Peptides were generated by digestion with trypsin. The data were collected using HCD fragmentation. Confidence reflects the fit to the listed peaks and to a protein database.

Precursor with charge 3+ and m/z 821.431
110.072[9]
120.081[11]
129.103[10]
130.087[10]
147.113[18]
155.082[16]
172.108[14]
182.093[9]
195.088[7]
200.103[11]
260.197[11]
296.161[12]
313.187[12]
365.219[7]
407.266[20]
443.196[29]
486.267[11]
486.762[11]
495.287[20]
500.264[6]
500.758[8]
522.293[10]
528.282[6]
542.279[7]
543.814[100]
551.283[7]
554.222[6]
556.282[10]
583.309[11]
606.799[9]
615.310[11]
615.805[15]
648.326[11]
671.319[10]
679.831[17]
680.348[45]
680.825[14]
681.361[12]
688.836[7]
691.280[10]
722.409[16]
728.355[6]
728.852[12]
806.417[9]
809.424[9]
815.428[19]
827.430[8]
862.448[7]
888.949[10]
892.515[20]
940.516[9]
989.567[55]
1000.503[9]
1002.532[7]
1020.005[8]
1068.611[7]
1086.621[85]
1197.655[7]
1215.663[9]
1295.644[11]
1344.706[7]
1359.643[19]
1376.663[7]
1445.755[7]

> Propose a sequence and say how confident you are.
1) QALM[Oxidation]LLHGHTEEPPGLSLDFLK [near certain]

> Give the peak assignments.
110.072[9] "immonium H"
120.081[11] "immonium F"
129.103[10] "y1-18"
130.087[10] "y1-17"
147.113[18] "y1"
155.082[16] "int(PG)"
172.108[14] "a2"
182.093[9] "b2-18"
195.088[7] "int(HG)"
200.103[11] "b2"
260.197[11] "y2"
296.161[12] "b3-17"
313.187[12] "b3"
365.219[7] "int(PPGL)"
407.266[20] "y3"
443.196[29] "b4-17"
486.267[11] "unassigned"
486.762[11] "unassigned"
495.287[20] "y9^2+"
500.264[6] "b9-18^2+"
500.758[8] "b9-17^2+"
522.293[10] "y4"
528.282[6] "unassigned"
542.279[7] "unassigned"
543.814[100] "y10^2+"
551.283[7] "b10-17^2+"
554.222[6] "unassigned"
556.282[10] "b5-17"
583.309[11] "int(PGLSLD)"
606.799[9] "unassigned"
615.310[11] "b11-18^2+"
615.805[15] "b11-17^2+"
648.326[11] "unassigned"
671.319[10] "unassigned"
679.831[17] "b12-18^2+"
680.348[45] "unassigned"
680.825[14] "unassigned"
681.361[12] "unassigned"
688.836[7] "b12^2+"
691.280[10] "unassigned"
722.409[16] "y6"
728.355[6] "b13-18^2+"
728.852[12] "b13-17^2+"
806.417[9] "b7-17"
809.424[9] "unassigned"
815.428[19] "precursor-18^3+"
827.430[8] "unassigned"
862.448[7] "unassigned"
888.949[10] "y16^2+"
892.515[20] "y8"
940.516[9] "unassigned"
989.567[55] "y9"
1000.503[9] "b9-17"
1002.532[7] "unassigned"
1020.005[8] "b19-17^2+"
1068.611[7] "y10-18"
1086.621[85] "y10"
1197.655[7] "y11-18"
1215.663[9] "y11"
1295.644[11] "unassigned"
1344.706[7] "y12"
1359.643[19] "b12-17"
1376.663[7] "b12"
1445.755[7] "y13"

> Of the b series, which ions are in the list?
b2, b3 and b12.

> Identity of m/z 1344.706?
m/z 1344.706 is assigned as y12, that is, the last 12 residues (EEPPGLSLDFLK), charge 1+.

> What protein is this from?
5-hydroxytryptamine receptor 2C (HTR2C, P28335), residues 244 to 265.